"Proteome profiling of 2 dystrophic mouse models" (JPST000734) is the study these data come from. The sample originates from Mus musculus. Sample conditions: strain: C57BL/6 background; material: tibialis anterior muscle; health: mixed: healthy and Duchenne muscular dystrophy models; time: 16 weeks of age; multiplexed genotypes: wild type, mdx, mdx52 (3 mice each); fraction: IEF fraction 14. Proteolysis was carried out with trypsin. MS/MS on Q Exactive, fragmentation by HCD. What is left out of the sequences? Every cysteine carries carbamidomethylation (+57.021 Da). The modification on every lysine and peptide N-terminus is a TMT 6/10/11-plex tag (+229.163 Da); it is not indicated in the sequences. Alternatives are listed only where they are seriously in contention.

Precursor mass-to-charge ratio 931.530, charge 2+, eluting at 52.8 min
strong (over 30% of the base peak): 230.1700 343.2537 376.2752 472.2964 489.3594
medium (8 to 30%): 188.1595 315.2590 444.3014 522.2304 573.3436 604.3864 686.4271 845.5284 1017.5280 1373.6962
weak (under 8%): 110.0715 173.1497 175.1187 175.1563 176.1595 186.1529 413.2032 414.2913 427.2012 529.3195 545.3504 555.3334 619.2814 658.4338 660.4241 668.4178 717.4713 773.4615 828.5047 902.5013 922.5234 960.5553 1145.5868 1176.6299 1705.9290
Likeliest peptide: LETISEDQLDLK
Estimated probability: 99%
Cleavages seen: 11 of 11
Precursor neutral mass: 1861.045 Da
Stretches of unproven order: none
Interpreted peaks: whole tag at 230.17 | a1 at 315.26 | b1 at 343.25 | y1 at 376.28 | a2 at 444.30 | b2 at 472.30 | y2 at 489.36 | a3 at 545.35 | b3-H2O at 555.33 | b3 at 573.34 | y3 at 604.39 | a4 at 658.43 | b4-H2O at 668.42 | b4 at 686.43 | y4 at 717.47 | b5 at 773.46 | y5-NH3 at 828.50 | y5 at 845.53 | b6 at 902.50 | parent-H2O 2+ at 922.52 | y6 at 960.56 | b7 at 1017.53 | b8 at 1145.59 | y8 at 1176.63 | b10 at 1373.70